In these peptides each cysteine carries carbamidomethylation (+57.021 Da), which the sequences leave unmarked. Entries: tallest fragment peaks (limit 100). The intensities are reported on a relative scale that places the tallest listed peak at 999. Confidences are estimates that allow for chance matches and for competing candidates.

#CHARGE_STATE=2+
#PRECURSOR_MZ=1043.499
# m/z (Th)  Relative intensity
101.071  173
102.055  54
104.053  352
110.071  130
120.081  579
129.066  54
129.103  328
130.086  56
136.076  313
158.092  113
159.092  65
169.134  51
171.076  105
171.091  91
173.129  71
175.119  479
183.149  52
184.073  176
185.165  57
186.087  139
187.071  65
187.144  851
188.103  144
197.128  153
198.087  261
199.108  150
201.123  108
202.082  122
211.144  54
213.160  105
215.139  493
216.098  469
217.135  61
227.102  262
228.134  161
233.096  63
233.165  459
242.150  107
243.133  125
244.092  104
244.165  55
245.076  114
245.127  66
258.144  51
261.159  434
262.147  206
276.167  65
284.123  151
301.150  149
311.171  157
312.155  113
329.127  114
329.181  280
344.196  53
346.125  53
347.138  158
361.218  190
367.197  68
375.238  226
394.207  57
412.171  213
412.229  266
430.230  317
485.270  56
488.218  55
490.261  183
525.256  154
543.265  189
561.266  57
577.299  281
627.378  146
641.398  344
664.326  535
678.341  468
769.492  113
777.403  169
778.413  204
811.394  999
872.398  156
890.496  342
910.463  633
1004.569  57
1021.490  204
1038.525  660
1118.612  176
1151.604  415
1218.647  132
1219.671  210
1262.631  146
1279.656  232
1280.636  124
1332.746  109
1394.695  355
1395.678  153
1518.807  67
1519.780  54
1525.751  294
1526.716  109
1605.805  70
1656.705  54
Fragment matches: {"y1": 175.119, "y2": 262.147, "y3": 361.218, "y4": 490.261, "y5": 577.299, "y6": 664.326, "y7": 811.394, "y8": 910.463, "y9": 1038.525, "y10": 1151.604, "y11": 1279.656, "y12": 1394.695, "y13": 1525.751, "b2": 215.139, "b3": 329.181, "b4": 430.230, "b5": 561.266, "y1-NH3": 158.092, "y2-NH3": 245.127, "y3-NH3": 344.196, "y9-NH3": 1021.490, "y11-NH3": 1262.631, "b2-H2O": 197.128, "b3-H2O": 311.171, "b3-NH3": 312.155, "b5-H2O": 543.265, "a2": 187.144, "int(NT-CO)": 188.103, "int(NT-H2O)": 198.087, "int(NT)": 216.098, "int(IN)": 228.134, "int(TM)": 233.096, "int(QL)": 242.150, "int(DQ)": 244.092, "int(NTM-H2O)": 329.127, "int(NTM)": 347.138, "int(MDQL)": 488.218, "immonium Q": 101.071, "immonium E": 102.055, "immonium M": 104.053, "immonium F": 120.081}
Suggested sequence: TINTMMDQLQVFSSEVSR, probability 99%
Mods: none; Monoisotopic mass: 2084.9871 Da; Intensity explained: 57%; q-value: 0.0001; Order taken from the database: T1-I2

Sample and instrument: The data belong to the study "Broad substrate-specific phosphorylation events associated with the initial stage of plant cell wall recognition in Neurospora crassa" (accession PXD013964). Sample species: Neurospora crassa. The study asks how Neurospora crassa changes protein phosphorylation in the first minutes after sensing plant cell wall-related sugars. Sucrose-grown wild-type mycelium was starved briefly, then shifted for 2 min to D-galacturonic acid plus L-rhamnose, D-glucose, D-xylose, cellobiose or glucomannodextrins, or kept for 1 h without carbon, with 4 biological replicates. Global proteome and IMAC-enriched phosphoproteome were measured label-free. Experimental condition: strain: FGSC 2489; genotype: wild type; medium: Vogel's salts, pre-grown on 2% sucrose; treatment: glucomannodextrins; dose: 2 mM; time: 2 minute. The proteins had been digested by trypsin. Run on Q Exactive.